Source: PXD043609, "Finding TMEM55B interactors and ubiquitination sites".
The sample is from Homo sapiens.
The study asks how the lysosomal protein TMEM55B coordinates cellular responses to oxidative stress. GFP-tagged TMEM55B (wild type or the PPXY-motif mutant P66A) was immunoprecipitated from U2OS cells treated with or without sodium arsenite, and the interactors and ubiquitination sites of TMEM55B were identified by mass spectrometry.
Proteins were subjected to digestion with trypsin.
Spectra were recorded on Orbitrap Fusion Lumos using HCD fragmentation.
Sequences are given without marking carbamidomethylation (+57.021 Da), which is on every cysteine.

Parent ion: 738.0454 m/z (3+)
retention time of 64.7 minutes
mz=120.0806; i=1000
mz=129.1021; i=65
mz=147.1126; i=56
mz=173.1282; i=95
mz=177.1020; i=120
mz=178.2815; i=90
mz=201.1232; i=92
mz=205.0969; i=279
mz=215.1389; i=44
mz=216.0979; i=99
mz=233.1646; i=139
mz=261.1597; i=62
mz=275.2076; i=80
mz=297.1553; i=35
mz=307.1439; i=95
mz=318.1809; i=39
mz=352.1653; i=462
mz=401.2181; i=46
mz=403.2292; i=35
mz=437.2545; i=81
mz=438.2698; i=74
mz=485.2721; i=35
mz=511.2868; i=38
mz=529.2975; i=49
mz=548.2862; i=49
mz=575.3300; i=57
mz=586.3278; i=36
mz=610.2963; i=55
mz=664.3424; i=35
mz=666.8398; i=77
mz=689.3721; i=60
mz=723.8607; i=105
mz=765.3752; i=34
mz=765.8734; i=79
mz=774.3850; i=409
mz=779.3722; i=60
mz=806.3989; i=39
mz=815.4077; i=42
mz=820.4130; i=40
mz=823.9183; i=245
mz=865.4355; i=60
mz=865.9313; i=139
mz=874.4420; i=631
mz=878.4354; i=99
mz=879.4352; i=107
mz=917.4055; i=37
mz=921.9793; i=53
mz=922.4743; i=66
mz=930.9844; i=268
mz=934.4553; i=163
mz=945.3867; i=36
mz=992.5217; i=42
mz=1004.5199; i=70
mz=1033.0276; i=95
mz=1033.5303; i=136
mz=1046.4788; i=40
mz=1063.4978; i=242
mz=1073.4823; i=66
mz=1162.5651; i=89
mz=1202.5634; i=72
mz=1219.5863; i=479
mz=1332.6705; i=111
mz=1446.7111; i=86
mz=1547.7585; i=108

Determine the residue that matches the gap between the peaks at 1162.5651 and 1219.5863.
Gap 57.0212: glycine (G), residue mass 57.0215.

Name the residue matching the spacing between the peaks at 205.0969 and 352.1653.
The distance between the peaks is 147.0684, which fits the residue mass of phenylalanine (F), 147.0684.

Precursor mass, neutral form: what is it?
2211.114 Da; that is (m/z − 1.00728) times 3.

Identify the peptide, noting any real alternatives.
FGFLTVTNLGVENMNHYKK
Chance of being right: 99%
Next best: none close

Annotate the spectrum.
120.0806	imm. F
129.1021	y1-H2O
147.1126	y1
173.1282	int(TV-CO)
177.1020	a2
201.1232	int(TV)
205.0969	b2
215.1389	int(LT)
216.0979	int(TN)
233.1646	int(FL-CO)
261.1597	int(FL)
275.2076	y2
318.1809	int(GFL)
352.1653	b3
438.2698	y3
548.2862	b5-H2O
575.3300	y4
610.2963	y10²⁺
666.8398	y11²⁺
689.3721	y5
723.8607	y12²⁺
765.3752	y13-H2O²⁺
765.8734	y13-NH3²⁺
774.3850	y13²⁺
815.4077	y14-NH3²⁺
820.4130	y6
823.9183	y14²⁺
865.4355	y15-H2O²⁺
865.9313	y15-NH3²⁺
874.4420	y15²⁺
921.9793	y16-H2O²⁺
922.4743	y16-NH3²⁺
930.9844	y16²⁺
934.4553	y7
1004.5199	y17²⁺
1033.0276	y18²⁺
1033.5303	y18²⁺ 13C
1046.4788	y8-NH3
1063.4978	y8
1162.5651	y9
1202.5634	y10-NH3
1219.5863	y10
1332.6705	y11
1446.7111	y12
1547.7585	y13

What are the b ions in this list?
b2 and b3.

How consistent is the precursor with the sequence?
The m/z calculates to 738.0455, so the error is -0.1 ppm.

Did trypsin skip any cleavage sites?
Number missed: 1, directly after K18.

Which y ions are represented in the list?
y1, y2, y3, y4, y5, y6, y7, y8, y9, y10, y11, y12, y13, y14, y15, y16, y17 and y18.